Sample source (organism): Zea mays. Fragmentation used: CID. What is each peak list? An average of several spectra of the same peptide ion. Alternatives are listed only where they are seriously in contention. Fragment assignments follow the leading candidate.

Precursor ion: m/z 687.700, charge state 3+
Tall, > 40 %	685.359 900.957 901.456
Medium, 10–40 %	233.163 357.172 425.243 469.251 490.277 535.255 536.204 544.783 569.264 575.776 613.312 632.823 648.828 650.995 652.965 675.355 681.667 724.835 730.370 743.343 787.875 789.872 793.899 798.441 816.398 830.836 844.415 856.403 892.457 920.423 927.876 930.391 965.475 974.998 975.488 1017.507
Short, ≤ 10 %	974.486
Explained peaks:
233.163,a2
425.243,y3
648.828,y10 2+
685.359,y5
730.370,y11 2+
787.875,y12 2+
798.441,y6
844.415,y13 2+
892.457,y14-NH3 2+
900.957,y14 2+
901.456,y14 2+ isotope
965.475,y15-H2O 2+
974.486,y15 2+
974.998,y15 2+ isotope
975.488,y15 2+ 2nd isotope
1017.507,b8
Possible identities:
* LFILDYHDVFLPYVHK[+42.0106], probability 0.99
Mods: acetylation on K16
Chemical formula: C103H145N21O24
Monoisotopic mass: 2060.0771 Da
Share of listed intensity explained: 54%
Cleavages seen: 10 of 15
Order not fixed by the main ion series: H7-D8, V9-F10, P12-Y13, V14-K16